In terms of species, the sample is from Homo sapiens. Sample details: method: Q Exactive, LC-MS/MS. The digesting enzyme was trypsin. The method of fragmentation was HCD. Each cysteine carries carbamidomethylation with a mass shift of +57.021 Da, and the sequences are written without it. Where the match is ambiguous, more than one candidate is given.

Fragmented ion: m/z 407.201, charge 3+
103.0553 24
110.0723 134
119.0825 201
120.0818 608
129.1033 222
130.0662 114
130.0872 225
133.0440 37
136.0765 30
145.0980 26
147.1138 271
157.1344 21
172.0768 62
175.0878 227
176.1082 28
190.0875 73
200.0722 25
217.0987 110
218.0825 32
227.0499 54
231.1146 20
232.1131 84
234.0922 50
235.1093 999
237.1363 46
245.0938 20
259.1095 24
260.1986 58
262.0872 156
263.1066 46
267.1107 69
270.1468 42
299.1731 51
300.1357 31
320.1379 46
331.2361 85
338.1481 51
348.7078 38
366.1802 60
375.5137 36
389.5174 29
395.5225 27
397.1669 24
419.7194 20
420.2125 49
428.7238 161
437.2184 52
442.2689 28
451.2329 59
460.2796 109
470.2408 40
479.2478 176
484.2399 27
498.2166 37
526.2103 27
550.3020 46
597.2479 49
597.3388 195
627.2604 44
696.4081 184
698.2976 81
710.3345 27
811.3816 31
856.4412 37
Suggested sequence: DFTCVHQ(deam)ALK
Chance of being right: 99%
Mods: deamidation on Q7
Calculated monoisotopic mass: 1218.5703 Da
Intensity explained: 72%
Backbone bonds with an ion: 8 of 9
Precursor neutral mass: 1218.581 Da
Stretches of unproven order: D1-F2
Fragment ions:
103.0553 24 ?
110.0723 134 imm. H
119.0825 201 ?
120.0818 608 imm. F
129.1033 222 y1-H2O
130.0662 114 ?
130.0872 225 y1-NH3
133.0440 37 imm. C(cam)
136.0765 30 ?
145.0980 26 ?
147.1138 271 y1
157.1344 21 ?
172.0768 62 ?
175.0878 227 ?
176.1082 28 ?
190.0875 73 ?
200.0722 25 ?
217.0987 110 ?
218.0825 32 ?
227.0499 54 ?
231.1146 20 ?
232.1131 84 ?
234.0922 50 int. TC-CO
235.1093 999 a2
237.1363 46 int. VH
245.0938 20 b2-H2O
259.1095 24 ?
260.1986 58 y2
262.0872 156 int. TC
263.1066 46 b2
267.1107 69 int. HQ(deam)
270.1468 42 ?
299.1731 51 y5++
300.1357 31 ?
320.1379 46 ?
331.2361 85 y3
338.1481 51 int. HQ(deam)A
348.7078 38 y6++
366.1802 60 int. VHQ(deam)
375.5137 36 ?
389.5174 29 ?
395.5225 27 ?
397.1669 24 int. CVH
419.7194 20 ?
420.2125 49 y7-NH3++
428.7238 161 y7++
437.2184 52 int. VHQ(deam)A
442.2689 28 y4-H2O
451.2329 59 int. HQ(deam)AL
460.2796 109 y4
470.2408 40 y8-H2O++
479.2478 176 y8++
484.2399 27 ?
498.2166 37 int. TCVH
526.2103 27 int. CVHQ(deam)
550.3020 46 ?
597.2479 49 ?
597.3388 195 y5
627.2604 44 ?
696.4081 184 y6
698.2976 81 ?
710.3345 27 ?
811.3816 31 ?
856.4412 37 y7